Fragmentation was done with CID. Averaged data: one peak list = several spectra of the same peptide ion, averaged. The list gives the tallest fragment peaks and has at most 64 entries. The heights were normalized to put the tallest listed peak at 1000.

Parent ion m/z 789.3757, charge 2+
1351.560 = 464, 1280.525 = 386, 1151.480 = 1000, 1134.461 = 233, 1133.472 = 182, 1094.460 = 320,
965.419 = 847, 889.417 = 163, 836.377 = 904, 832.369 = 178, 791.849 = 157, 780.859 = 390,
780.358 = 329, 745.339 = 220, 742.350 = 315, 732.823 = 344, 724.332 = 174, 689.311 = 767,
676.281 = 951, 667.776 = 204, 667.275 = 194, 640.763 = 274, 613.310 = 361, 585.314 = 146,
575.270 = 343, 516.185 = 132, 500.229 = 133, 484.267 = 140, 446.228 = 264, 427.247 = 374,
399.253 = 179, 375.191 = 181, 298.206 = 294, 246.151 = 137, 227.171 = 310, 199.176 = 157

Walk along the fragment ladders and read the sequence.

Precursor (2+) at m/z 789.3757: neutral mass 1576.737 Da.

y series | from C-terminus | start H2O + H+ (19.018):
y2 246.151: +227.133 = maybe A + R, or L/I + N, or Q + V; order not shown
y3 375.191: +129.040 = E
y4 446.228: +71.037 = A
y5 575.270: +129.042 = E
y6 689.311: +114.041 = N
y7 836.377: +147.066 = F
y8 965.419: +129.042 = E
y9 1094.460: +129.041 = E
y10 1151.480: +57.020 = G
y11 1280.525: +129.045 = E
y12 1351.560: +71.035 = A
Between the last y ion and the whole peptide (MH+): 226.18 = a mass that would fit L/I + L/I

b series, reading in from the N-terminus, initial value a proton (1.007):
b2 227.171: +226.164 = a mass that would fit L/I + L/I
b3 298.206: +71.035 = A
b4 427.247: +129.041 = E
b5 484.267: +57.020 = G
b6 613.310: +129.043 = E
b7 742.350: +129.040 = E
b8 889.417: +147.067 = F

What the steps support is [226.164 Da]AEGEEFNEAE[227.133 Da]; they leave the rest open.

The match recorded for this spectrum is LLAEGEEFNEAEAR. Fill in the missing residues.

LL accounts for the 226.164 gap (calc. 226.168).
AR accounts for the 227.133 gap (calc. 227.138).
The peptide's calculated mass is 1576.737 Da.

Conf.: very high, 99%
Labelled peaks: 1151.48 -> y10, 676.28 -> y12++, 836.38 -> y7, 965.42 -> y8, 689.31 -> y6, 1351.56 -> y12, 780.86 -> precursor-NH3++, 1280.53 -> y11, 427.25 -> b4, 613.31 -> b6, 732.82 -> y13++, 575.27 -> y5, 780.36 -> precursor-H2O++, 1094.46 -> y9, 742.35 -> b7, 227.17 -> b2, 298.21 -> b3, 640.76 -> y11++, 446.23 -> y4, 1134.46 -> y10-NH3, 667.78 -> y12-H2O++ isotope, 667.28 -> y12-H2O++, 1133.47 -> y10-H2O, 375.19 -> y3, 399.25 -> a4, 889.42 -> b8, 199.18 -> a2, 585.31 -> a6, 484.27 -> b5, 246.15 -> y2